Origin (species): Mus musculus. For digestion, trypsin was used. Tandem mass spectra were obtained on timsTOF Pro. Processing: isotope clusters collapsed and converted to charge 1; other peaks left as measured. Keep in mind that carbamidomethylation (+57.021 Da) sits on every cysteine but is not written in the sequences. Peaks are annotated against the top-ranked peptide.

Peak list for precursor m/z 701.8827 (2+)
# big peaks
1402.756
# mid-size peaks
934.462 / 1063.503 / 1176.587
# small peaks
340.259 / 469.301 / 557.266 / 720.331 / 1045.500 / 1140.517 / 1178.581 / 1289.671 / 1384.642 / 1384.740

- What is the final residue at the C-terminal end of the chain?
  Lysine, i.e. K.

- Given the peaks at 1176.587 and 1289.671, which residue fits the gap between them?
  Observed difference: 113.084. Matching residue: leucine or isoleucine (L/I). Residue mass: 113.084.

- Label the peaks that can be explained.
  557.266 y5 | 720.331 y6 | 934.462 y7 | 1063.503 y8 | 1176.587 y9 | 1289.671 y10 | 340.259 b3 | 469.301 b4 | 1045.500 y8-H2O | 1402.756 prec

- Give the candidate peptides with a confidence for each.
  LILEK[hydroxyisobutyryl]YHDGTK [90%]

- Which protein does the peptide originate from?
  2',3'-cyclic-nucleotide 3'-phosphodiesterase (Cnp, P16330), residues 69 to 79.

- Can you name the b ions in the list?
  b3 and b4.